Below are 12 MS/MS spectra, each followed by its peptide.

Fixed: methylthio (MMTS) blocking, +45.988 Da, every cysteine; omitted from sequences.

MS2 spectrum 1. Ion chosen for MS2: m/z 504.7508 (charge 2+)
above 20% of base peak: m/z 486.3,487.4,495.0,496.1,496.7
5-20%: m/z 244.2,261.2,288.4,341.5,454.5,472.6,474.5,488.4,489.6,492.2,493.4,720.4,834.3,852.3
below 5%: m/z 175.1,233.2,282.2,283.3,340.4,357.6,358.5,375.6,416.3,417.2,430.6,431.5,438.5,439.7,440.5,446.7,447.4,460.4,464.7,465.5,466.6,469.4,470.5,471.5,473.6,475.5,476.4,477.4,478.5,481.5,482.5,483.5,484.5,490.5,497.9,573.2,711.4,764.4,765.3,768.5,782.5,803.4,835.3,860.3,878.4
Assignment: RSNQSFNR
Confidence: 99%
Ion assignments:
- y1, 175.1
- b2, 244.2
- b4, 486.3
- p-H2O++, 496.1
- b5, 573.2
- b6, 720.4
- y6, 765.3
- b7, 834.3
- y7, 852.3

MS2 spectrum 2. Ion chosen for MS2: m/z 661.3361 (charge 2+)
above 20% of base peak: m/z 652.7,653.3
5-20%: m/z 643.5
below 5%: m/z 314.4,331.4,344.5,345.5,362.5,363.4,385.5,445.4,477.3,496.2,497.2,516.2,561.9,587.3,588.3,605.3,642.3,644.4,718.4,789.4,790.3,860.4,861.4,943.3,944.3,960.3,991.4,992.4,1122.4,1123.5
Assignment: QAMMAALKDQSK
Confidence: 99%
Ion assignments:
- y4, 477.3
- y9++, 496.2
- b5-NH3, 516.2
- y10++, 561.9
- y5, 605.3
- p-H2O++, 652.7
- p-NH3++, 653.3
- y6, 718.4
- y7, 789.4
- y7 M+1, 790.3
- y8, 860.4
- y8 M+1, 861.4
- b9-NH3, 943.3
- b9-NH3 M+1, 944.3
- y9, 991.4
- y9 M+1, 992.4
- y10, 1122.4
- y10 M+1, 1123.5

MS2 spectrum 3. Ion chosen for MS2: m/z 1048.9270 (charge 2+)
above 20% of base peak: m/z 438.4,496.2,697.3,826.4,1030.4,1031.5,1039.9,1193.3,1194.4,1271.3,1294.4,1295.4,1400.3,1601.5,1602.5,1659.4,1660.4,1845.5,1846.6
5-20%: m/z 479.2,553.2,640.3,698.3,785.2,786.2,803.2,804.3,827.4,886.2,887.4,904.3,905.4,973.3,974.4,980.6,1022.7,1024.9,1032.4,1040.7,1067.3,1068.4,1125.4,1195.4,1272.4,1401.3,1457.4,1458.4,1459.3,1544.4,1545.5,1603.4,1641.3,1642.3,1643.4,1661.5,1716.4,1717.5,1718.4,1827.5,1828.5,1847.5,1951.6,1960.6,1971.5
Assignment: HNEDGSYTYGFEGSDGSFK
Confidence: 99%
Ion assignments:
- y4, 438.4
- b4-NH3, 479.2
- b4, 496.2
- y5 or b5, 553.2
- y6, 640.3
- y7, 697.3
- y7 M+1, 698.3
- b7-H2O, 785.2
- b7-NH3, 786.2
- b7, 803.2
- b7 M+1, 804.3
- y8, 826.4
- y8 M+1, 827.4
- b8-H2O, 886.2
- b8, 904.3
- b8 M+1, 905.4
- y9, 973.3
- y9 M+1, 974.4
- y18++, 980.6
- y10, 1030.4
- p-H2O++, 1039.9
- b9, 1067.3
- b9 M+1, 1068.4
- y11, 1193.3
- y11 M+1, 1194.4
- b11, 1271.3
- b11 M+1, 1272.4
- y12, 1294.4
- y12 M+1, 1295.4
- b12, 1400.3
- b12 M+1, 1401.3
- y13 or b13, 1457.4
- y14 or b14, 1544.4
- y15, 1601.5
- y15 M+1, 1602.5
- b15-H2O, 1641.3
- b15-NH3, 1642.3
- b15, 1659.4
- b15 M+1, 1660.4
- b16 or y16, 1716.4
- y17-H2O, 1827.5
- y17, 1845.5
- y17 M+1, 1846.6

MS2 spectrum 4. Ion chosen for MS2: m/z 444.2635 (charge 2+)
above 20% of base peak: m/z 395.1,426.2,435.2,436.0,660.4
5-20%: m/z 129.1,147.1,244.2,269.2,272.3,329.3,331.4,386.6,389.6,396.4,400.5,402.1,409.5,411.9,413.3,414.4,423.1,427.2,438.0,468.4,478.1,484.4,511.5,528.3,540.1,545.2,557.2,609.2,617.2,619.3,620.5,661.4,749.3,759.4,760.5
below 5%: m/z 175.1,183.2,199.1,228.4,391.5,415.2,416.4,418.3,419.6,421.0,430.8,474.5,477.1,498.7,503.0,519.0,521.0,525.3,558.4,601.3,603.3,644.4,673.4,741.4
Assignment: KVTIDSPK
Confidence: 98%
Ion assignments:
- y1-H2O, 129.1
- y1, 147.1
- y2, 244.2
- b3, 329.3
- a4, 414.4
- p-H2O++, 435.2
- b5, 557.2
- b5 M+1, 558.4
- b6, 644.4
- y6, 660.4
- y6 M+1, 661.4
- y7, 759.4
- y7 M+1, 760.5

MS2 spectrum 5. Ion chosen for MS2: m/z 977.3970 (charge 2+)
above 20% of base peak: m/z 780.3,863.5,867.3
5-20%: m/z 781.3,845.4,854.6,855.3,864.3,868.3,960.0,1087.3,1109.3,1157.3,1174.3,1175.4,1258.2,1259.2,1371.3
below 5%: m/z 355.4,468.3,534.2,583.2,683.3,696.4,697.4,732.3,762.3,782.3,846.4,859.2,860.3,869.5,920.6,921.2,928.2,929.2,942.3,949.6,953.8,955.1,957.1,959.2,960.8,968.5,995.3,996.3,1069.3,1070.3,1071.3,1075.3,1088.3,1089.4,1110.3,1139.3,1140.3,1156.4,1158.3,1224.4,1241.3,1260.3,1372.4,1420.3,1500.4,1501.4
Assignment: IDPQELCNQSPCGSNTR
Confidence: 99%
Ion assignments:
- y5, 534.2
- b5, 583.2
- b6, 696.4
- b6 M+1, 697.4
- y7, 780.3
- y7 M+1, 781.3
- b7, 845.4
- b7 M+1, 846.4
- y15-H2O++ or y15-NH3++, 854.6
- y15++, 863.5
- y8, 867.3
- y8 M+1, 868.3
- b8, 959.2
- p-H2O++, 968.5
- y9, 995.3
- y9 M+1, 996.3
- b9-NH3, 1070.3
- b9-NH3 M+1, 1071.3
- b9, 1087.3
- b9 M+1, 1088.3
- y10, 1109.3
- y10 M+1, 1110.3
- b10-H2O, 1156.4
- b10-NH3, 1157.3
- b10-NH3 M+1, 1158.3
- b10, 1174.3
- b10 M+1, 1175.4
- y11, 1258.2
- y11 M+1, 1259.2
- y12, 1371.3
- y12 M+1, 1372.4
- y13, 1500.4
- y13 M+1, 1501.4

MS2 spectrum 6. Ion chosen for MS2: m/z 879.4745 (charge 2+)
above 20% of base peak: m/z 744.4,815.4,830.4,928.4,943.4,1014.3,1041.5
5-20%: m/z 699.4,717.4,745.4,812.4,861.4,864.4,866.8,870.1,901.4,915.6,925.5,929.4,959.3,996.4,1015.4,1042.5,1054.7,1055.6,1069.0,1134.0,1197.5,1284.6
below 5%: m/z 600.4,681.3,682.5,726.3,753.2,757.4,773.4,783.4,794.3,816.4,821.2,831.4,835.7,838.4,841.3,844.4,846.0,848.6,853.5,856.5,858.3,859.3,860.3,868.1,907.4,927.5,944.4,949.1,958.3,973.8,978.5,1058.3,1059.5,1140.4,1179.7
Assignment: SSDALSGVILAPTLEER
Confidence: 90%
Ion assignments:
- y13++ or b8-H2O, 699.4
- b8, 717.4
- y6, 744.4
- y6 M+1, 745.4
- b9-H2O, 812.4
- y7, 815.4
- y7 M+1, 816.4
- b9, 830.4
- b9 M+1, 831.4
- p-H2O++, 870.1
- b10-H2O, 925.5
- y8, 928.4
- y8 M+1, 929.4
- b10, 943.4
- b10 M+1, 944.4
- b11-H2O, 996.4
- b11, 1014.3
- b11 M+1, 1015.4
- y9, 1041.5
- y9 M+1, 1042.5
- y11, 1197.5
- y12, 1284.6

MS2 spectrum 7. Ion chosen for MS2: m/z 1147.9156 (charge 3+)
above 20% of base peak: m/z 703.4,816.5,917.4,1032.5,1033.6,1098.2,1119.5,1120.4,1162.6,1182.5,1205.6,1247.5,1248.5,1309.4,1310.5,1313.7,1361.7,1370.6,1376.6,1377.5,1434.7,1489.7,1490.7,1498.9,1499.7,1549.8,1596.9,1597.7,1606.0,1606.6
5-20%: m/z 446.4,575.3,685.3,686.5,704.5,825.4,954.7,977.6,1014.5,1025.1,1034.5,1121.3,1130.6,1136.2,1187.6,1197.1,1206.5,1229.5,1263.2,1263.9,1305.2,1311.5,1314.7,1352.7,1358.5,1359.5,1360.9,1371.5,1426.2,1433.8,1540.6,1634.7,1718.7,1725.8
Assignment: KINIDQIEDLQDDLADLLEQSDTIQETLGR
Confidence: 99%
Ion assignments:
- y4, 446.4
- y5, 575.3
- y6-H2O, 685.3
- y6, 703.4
- y6 M+1, 704.5
- y7, 816.5
- b7, 825.4
- y8, 917.4
- y9-H2O, 1014.5
- y9, 1032.5
- b18++, 1033.6
- b19++, 1098.2
- y10, 1119.5
- y10 M+1, 1120.4
- y20++, 1130.6
- b10, 1182.5
- y21++, 1187.6
- b21++, 1205.6
- y11-H2O, 1229.5
- y11, 1247.5
- y11 M+1, 1248.5
- b22++, 1263.2
- y23++, 1309.4
- b11, 1310.5
- b11 M+1, 1311.5
- b23++, 1313.7
- y12-H2O, 1358.5
- y12-NH3, 1359.5
- b24++, 1370.6
- y12, 1376.6
- y12 M+1, 1377.5
- b25++, 1434.7
- y13, 1489.7
- y13 M+1, 1490.7
- b26++, 1498.9
- b27++, 1549.8
- b28-H2O++, 1596.9
- b28++, 1606.0
- b29++, 1634.7

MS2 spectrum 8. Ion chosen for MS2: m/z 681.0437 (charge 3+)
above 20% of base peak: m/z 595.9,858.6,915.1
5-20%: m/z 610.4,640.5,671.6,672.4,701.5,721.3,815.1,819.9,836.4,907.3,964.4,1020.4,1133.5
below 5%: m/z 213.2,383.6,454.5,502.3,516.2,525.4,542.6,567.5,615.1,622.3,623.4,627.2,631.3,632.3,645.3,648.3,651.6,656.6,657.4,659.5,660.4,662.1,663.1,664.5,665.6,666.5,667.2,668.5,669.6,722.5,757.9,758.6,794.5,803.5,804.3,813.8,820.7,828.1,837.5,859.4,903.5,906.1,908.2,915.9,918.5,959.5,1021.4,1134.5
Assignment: IVISNIPEESNNKETLLK
Confidence: 90%
Ion assignments:
- b2, 213.2
- b6, 640.5
- y12++, 701.5
- y13++, 757.9
- y14++, 815.1
- y15++, 858.6
- y16++, 915.1
- y17++, 964.4

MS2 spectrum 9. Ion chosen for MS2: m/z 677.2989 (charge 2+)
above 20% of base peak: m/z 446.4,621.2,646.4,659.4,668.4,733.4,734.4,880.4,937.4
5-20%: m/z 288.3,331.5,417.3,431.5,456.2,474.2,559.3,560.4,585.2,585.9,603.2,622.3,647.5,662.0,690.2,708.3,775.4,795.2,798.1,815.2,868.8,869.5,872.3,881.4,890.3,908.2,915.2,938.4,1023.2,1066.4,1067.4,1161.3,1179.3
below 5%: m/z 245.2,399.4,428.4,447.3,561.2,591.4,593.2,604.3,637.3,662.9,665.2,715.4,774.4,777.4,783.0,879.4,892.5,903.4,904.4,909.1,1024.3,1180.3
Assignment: DGDEGFSSIDGVR
Confidence: 99%
Ion assignments:
- b3, 288.3
- b4, 417.3
- y4, 446.4
- y4 M+1, 447.3
- b5-H2O, 456.2
- b5, 474.2
- y5, 559.3
- y11++, 591.4
- a6, 593.2
- b6-H2O, 603.2
- b6-H2O M+1, 604.3
- b6, 621.2
- b6 M+1, 622.3
- y6, 646.4
- y6 M+1, 647.5
- p-H2O++, 668.4
- b7-H2O, 690.2
- b7, 708.3
- y7-H2O, 715.4
- y7, 733.4
- y7 M+1, 734.4
- b8-H2O, 777.4
- b8, 795.2
- y8, 880.4
- y8 M+1, 881.4
- b9-H2O, 890.3
- b9, 908.2
- b9 M+1, 909.1
- y9, 937.4
- y9 M+1, 938.4
- b10, 1023.2
- b10 M+1, 1024.3
- y10, 1066.4
- y10 M+1, 1067.4
- b12-H2O, 1161.3
- b12, 1179.3
- b12 M+1, 1180.3

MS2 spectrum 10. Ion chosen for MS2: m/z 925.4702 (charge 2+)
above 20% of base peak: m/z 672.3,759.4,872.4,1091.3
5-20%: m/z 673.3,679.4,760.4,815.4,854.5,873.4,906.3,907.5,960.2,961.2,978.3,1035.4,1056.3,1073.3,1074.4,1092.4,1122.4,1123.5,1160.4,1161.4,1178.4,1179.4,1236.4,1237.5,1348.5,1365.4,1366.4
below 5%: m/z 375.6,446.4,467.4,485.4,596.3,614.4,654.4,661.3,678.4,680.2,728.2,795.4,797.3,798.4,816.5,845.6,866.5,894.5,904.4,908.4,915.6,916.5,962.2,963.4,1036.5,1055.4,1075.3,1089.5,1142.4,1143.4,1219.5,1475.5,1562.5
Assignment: AAQTLENSYISPEASLR
Confidence: 99%
Ion assignments:
- b6-H2O, 596.3
- b6, 614.4
- y6, 672.3
- y6 M+1, 673.3
- b7, 728.2
- y7, 759.4
- y7 M+1, 760.4
- b8-H2O, 797.3
- b8-NH3, 798.4
- b8, 815.4
- y8, 872.4
- y8 M+1, 873.4
- p-H2O++, 916.5
- b9-H2O, 960.2
- b9, 978.3
- y9, 1035.4
- y9 M+1, 1036.5
- b10-H2O, 1073.3
- b10-NH3, 1074.4
- b10-NH3 M+1, 1075.3
- b10, 1091.3
- b10 M+1, 1092.4
- y10, 1122.4
- y10 M+1, 1123.5
- b11-H2O, 1160.4
- b11, 1178.4
- b11 M+1, 1179.4
- y11-NH3, 1219.5
- y11, 1236.4
- y11 M+1, 1237.5
- y12-NH3, 1348.5
- y12, 1365.4
- y12 M+1, 1366.4
- b14, 1475.5

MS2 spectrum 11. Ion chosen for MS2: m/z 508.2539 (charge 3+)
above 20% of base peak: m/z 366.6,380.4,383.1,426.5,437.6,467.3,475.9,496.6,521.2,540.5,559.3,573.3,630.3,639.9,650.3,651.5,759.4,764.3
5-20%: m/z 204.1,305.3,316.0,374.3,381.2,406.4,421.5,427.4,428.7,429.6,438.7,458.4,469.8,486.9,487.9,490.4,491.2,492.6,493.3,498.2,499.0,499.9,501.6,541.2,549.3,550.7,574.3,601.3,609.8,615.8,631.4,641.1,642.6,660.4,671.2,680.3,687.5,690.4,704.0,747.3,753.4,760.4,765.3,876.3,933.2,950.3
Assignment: RIGVFGENEDTTGK
Confidence: 99%
Ion assignments:
- y2, 204.1
- y3, 305.3
- b7++, 380.4
- y7++, 383.1
- y9++, 475.9
- y5, 521.2
- y10++, 549.3
- b10++, 559.3
- b5, 573.3
- b5 M+1, 574.3
- b11++, 609.8
- b6, 630.3
- b6 M+1, 631.4
- y6, 650.3
- b12++, 660.4
- y7-NH3, 747.3
- b7, 759.4
- b7 M+1, 760.4
- y7, 764.3
- y7 M+1, 765.3
- y8-NH3, 876.3
- y9, 950.3

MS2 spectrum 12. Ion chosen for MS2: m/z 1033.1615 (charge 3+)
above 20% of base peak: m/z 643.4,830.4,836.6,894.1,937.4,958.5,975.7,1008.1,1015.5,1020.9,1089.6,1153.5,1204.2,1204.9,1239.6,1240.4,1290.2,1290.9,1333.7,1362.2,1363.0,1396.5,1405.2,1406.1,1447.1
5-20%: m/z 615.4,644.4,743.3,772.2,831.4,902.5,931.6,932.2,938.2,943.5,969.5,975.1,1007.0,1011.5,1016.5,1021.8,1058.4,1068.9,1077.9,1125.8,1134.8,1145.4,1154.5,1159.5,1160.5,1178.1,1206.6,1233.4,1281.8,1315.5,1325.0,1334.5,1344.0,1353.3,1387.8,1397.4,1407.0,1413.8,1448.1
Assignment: SSISGSTATQYVEDERGGLTDISGASQQPR
Confidence: 99%
Ion assignments:
- y5, 615.4
- y7, 743.3
- y15++, 772.2
- y8, 830.4
- y8 M+1, 831.4
- y16++, 836.6
- y17++, 894.1
- y9, 943.5
- y18++, 958.5
- y19++, 1008.1
- b20++, 1020.9
- y10, 1058.4
- b21++, 1077.9
- y20++, 1089.6
- b22++, 1134.8
- y21++, 1153.5
- y11, 1159.5
- y11 M+1, 1160.5
- b23++, 1178.1
- y22++, 1204.2
- b24++, 1206.6
- y23++, 1239.6
- y24++, 1290.2
- y25++, 1333.7
- y26++, 1362.2
- y27++, 1406.1
- b28++, 1413.8

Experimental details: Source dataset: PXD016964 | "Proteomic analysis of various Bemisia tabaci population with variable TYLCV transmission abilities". This one is from Bemisia tabaci. Sample details: material: whole adult insects; medium: cotton seedlings. Protease: trypsin. Measured on LTQ Orbitrap Velos. Fragment masses are of low resolution, good to about 0.5 m/z.